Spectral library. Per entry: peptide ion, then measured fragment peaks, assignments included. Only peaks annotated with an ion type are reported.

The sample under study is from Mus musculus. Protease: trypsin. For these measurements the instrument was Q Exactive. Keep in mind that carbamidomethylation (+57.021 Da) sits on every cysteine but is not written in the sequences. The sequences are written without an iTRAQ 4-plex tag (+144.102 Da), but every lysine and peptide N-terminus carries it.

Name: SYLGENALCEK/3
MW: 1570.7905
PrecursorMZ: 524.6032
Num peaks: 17
102.055 9 E immonium
133.043 11 C(cam) immonium
136.076 32 Y immonium
145.108 51 intact tag
232.141 8 b1
291.215 100 y1
395.205 18 b2
402.246 21 y2-18
420.258 25 y2
480.296 11 a3
508.290 27 b3
565.311 26 b4
580.289 70 y3
693.373 20 y4
694.354 37 b5
808.397 45 b6
879.434 23 b7
Estimated confidence: 99%

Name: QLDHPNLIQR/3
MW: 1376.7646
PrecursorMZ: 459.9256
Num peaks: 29
110.071 52 H immonium
145.108 23 intact tag
158.092 6 y1-17
175.119 38 y1
184.108 7 PN-28 internal
200.139 5 NL-28 internal
212.103 33 PN internal
228.134 7 NL internal
242.150 5 IQ internal
245.172 5 a1
273.168 28 b1
286.151 19 y2-17
303.177 35 y2
319.672 7 b4^2+
325.186 20 PNL internal
370.724 6 y6^2+
386.252 13 b2
399.235 6 y3-17
416.261 27 y3
425.220 12 b6^2+
484.252 8 b3-17
501.279 100 b3
529.345 37 y4
610.343 13 a4
626.362 19 y5-17
638.338 16 b4
643.388 69 y5
723.415 7 y6-17
740.441 41 y6
Estimated confidence: 90%